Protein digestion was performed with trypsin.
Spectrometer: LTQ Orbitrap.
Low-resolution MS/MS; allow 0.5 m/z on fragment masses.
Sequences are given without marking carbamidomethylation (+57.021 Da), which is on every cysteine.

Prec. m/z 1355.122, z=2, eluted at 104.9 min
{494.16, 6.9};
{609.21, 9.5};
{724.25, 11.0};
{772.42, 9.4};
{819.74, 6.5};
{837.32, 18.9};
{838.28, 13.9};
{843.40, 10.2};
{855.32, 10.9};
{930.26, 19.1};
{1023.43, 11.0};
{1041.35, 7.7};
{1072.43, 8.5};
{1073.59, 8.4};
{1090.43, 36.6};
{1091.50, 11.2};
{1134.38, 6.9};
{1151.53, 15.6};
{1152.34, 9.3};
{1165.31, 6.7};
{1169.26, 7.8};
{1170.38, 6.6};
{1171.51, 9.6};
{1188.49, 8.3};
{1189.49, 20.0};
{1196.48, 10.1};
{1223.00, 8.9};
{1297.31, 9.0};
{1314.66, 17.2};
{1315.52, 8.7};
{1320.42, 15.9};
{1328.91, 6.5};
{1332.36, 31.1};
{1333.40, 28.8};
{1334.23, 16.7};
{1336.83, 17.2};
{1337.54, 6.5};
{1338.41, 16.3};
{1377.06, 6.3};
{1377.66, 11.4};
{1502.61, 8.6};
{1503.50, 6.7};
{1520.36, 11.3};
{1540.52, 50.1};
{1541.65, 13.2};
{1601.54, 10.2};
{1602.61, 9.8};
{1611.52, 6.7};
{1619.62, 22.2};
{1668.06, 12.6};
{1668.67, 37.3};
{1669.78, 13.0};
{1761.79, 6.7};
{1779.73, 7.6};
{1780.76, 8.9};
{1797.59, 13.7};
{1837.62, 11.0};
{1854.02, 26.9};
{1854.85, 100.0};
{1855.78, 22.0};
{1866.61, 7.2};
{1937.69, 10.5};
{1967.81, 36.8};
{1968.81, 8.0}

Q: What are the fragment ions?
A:
  494.16 y4
  609.21 y5
  724.25 b6-H2O
  772.42 y6
  837.32 b7-H2O
  843.40 y7
  855.32 b7
  930.26 y8
  1023.43 b9-H2O
  1041.35 b9
  1072.43 y9-H2O
  1090.43 y9
  1091.50 y9 M+1
  1151.53 b11-H2O
  1169.26 b11
  1170.38 b11 M+1
  1171.51 y10-H2O
  1189.49 y10
  1223.00 y22++
  1320.42 y11
  1332.36 b12
  1333.40 b12 M+1
  1377.66 y12
  1502.61 b14-H2O
  1520.36 b14
  1540.52 y13
  1541.65 y13 M+1
  1601.54 b15-H2O
  1611.52 y14
  1619.62 b15
  1668.67 y15
  1669.78 y15 M+1
  1761.79 b16-H2O
  1797.59 y16
  1837.62 y17-NH3
  1854.85 y17
  1855.78 y17 M+1
  1866.61 b17
  1937.69 b18
  1967.81 y18
  1968.81 y18 M+1

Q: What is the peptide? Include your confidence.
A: YTNLSYIGEGAYGMVCSAYDNLNK[+6.0201]
Posterior probability: 99%

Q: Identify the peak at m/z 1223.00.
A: You are looking at y22++ at m/z 1223.00, which corresponds to the last 22 residues (NLSYIGEGAYGMVCSAYDNLNK), charge 2+.

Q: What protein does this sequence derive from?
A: Mitogen-activated protein kinase 1 (Mapk1, P63085), residues 23 to 46 (other genes whose proteins hold it: 1).

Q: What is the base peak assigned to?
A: m/z 1854.85 is identified as y17, representing the last 17 residues (GEGAYGMVCSAYDNLNK), charge 1+.